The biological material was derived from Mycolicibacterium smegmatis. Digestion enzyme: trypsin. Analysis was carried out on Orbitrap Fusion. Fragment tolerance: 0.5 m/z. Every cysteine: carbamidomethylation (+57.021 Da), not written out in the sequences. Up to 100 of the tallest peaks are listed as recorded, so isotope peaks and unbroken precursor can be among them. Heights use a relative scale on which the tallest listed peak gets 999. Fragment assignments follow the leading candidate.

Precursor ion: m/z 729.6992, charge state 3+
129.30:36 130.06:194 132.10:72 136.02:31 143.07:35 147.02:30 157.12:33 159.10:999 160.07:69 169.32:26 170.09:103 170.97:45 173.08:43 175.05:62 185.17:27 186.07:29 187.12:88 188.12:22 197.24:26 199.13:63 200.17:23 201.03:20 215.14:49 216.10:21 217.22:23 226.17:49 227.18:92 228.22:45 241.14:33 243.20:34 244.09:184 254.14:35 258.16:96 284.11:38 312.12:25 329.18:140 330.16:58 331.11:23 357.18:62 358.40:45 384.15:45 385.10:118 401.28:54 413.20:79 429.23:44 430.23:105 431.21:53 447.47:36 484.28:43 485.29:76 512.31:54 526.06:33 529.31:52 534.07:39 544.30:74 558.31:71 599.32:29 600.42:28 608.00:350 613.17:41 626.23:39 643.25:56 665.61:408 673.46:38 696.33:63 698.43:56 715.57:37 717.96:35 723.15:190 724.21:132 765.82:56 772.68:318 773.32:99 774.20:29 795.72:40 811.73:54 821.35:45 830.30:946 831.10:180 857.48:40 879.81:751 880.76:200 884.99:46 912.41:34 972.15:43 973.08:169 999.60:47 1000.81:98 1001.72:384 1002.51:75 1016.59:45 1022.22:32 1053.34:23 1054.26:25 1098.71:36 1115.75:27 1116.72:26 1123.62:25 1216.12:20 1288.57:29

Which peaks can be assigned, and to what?
y1 (175.05); y3 (329.18); y4 (485.29); y9 (1016.59); y10 (1115.75); y10++ (558.31); y11++ (608.00); y12++ (665.61); y13++ (723.15); y14++ (772.68); y15++ (830.30); y16++ (879.81); y18++ (1000.81); b2 (244.09); b3 (430.23); b4 (529.31); y1-H2O (157.12); y2-NH3 (215.14); y3-NH3 (312.12); b5-H2O (626.23); Imm-W (159.10)

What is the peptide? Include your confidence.
WGWVDVDDVVSTLTERPGR
Chance of being right: 99%